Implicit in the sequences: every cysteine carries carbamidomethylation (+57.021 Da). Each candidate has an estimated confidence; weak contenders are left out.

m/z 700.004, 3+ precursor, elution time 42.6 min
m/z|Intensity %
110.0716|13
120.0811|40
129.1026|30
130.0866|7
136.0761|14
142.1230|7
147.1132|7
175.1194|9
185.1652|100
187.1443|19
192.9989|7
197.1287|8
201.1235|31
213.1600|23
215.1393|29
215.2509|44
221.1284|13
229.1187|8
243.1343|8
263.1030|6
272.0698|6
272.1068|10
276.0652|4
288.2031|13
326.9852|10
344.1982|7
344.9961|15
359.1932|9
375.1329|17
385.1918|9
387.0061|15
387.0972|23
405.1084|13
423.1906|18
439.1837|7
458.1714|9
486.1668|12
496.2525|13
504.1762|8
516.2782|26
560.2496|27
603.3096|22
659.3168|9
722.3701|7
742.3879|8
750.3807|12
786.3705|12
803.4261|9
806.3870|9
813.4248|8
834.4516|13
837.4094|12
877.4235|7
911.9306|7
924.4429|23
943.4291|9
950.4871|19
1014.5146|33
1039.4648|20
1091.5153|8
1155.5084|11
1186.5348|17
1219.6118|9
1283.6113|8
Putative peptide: VIECDVVKDYAFVHM[Oxidation]EK
Probability correct: 99%
PTMs: oxidation on M15 | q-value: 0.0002 | Source protein: RNA-binding protein 14 (RBM14, Q96PK6) | Location: 105-121 | Residues whose order the peaks leave open: V1-I2, E3-V7, D9-Y10
Matched peaks: y1 at 147.11, y3 at 423.19, y4 at 560.25, y5 at 659.32, y6 at 806.39, y7 at 877.42, y9 at 1155.51, y10 at 1283.61, y15(2+) at 943.43, b2 at 213.16, b15(2+) at 911.93, y1-H2O at 129.10, y1-NH3 at 130.09, y3-CH4SO at 359.19, y4-CH4SO at 496.25, y6-CH4SO at 742.39, y7-CH4SO at 813.42, y9-CH4SO at 1091.52, y10-CH4SO at 1219.61, a2 at 185.17, internal-CDV at 375.13, internal-ECD-H2O at 387.10, internal-ECD at 405.11, internal-ECDV at 504.18, imm(H) at 110.07, imm(F) at 120.08, imm(Y) at 136.08

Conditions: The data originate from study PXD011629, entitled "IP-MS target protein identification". Sample conditions: material: SDS-PAGE gel band of immunoprecipitate; treatment: immunoprecipitation with monoclonal antibody; extract: antibody pull-down, in-gel digest. Protein cleavage by trypsin. Note that fragmentation was by HCD.